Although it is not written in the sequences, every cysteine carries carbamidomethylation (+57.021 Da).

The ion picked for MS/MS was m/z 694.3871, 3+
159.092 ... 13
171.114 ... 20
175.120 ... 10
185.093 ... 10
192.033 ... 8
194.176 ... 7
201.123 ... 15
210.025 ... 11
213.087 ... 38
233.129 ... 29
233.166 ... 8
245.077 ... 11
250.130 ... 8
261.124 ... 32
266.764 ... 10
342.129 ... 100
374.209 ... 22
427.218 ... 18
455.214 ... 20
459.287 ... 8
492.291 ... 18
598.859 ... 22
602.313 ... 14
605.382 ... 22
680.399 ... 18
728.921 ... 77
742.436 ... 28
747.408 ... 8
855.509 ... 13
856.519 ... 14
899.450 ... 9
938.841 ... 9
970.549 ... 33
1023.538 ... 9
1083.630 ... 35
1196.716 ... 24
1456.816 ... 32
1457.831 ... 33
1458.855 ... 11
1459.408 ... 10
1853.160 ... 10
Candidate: VAPDEIPYLLDLHLFLGR
Match confidence: 99%
Theoretical neutral mass: 2080.1357 Da
Precursor mass error: +1.8 ppm
Matched intensity: 78%
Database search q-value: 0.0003
Species: Homo sapiens
Observed mass: 2080.139 Da
Residues whose order the peaks leave open: V1-A2, P3-I6, F15-G17
Interpreted peaks: 342.129 -> internal PDE, 728.921 -> y12²⁺, 213.087 -> internal PD, 1083.630 -> y9, 970.549 -> y8, 1457.831 -> y12 iso1, 1456.816 -> y12, 261.124 -> internal PY, 233.129 -> internal PY-CO, 742.436 -> y6, 1196.716 -> y10, 598.859 -> y10²⁺, 605.382 -> y5, 374.209 -> internal IPY, 455.214 -> internal PDEI, 171.114 -> b2, 680.399 -> y11²⁺, 492.291 -> y4, 856.519 -> y7 iso1, 855.509 -> y7, 245.077 -> internal DE, 175.120 -> y1, 185.093 -> internal PD-CO

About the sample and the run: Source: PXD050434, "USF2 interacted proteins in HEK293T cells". Taxonomy: Homo sapiens. Experimental condition: strain: HEK293T; material: cells; genotype: overexpression of GFP-USF2; treatment: GFP-Trap pull-down (bait GFP-USF2); extract: GFP-Trap eluate. The protease here was trypsin. Fragmentation: HCD; instrument: Orbitrap Exploris 240.